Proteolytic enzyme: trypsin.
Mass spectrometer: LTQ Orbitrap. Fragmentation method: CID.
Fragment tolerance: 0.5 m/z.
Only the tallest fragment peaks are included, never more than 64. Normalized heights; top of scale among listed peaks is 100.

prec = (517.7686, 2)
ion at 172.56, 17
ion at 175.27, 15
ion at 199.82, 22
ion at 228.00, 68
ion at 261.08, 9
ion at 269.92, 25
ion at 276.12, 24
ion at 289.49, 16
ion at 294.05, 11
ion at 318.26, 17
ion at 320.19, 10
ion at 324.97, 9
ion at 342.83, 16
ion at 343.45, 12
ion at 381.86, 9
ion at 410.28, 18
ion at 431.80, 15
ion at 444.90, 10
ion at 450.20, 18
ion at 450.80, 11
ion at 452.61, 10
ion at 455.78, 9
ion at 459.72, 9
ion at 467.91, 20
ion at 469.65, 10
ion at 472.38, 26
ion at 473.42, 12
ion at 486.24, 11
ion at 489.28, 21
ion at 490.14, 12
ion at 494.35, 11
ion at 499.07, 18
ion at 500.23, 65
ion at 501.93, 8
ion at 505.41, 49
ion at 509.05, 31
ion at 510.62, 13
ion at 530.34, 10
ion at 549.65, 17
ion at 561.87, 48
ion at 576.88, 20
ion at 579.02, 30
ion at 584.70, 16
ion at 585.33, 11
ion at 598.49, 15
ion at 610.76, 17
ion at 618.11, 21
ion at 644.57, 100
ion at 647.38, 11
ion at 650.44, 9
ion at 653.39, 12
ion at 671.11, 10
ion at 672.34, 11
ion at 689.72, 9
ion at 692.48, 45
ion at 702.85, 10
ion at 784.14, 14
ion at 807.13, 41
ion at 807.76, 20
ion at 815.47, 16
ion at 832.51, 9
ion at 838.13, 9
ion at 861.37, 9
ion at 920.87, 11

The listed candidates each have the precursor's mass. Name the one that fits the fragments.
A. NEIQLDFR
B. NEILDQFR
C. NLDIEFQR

The answer is NLDIEFQR, option C. The counts of b and y ions that match are 4 for A, 4 for B and 10 for C.

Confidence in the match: 99%
Peaks accounted for: {"228.00": "b2", "692.48": "y5", "807.13": "y6", "509.05": "p-H2O^2+", "579.02": "y4", "450.20": "y3", "585.33": "b5", "324.97": "b3-H2O"}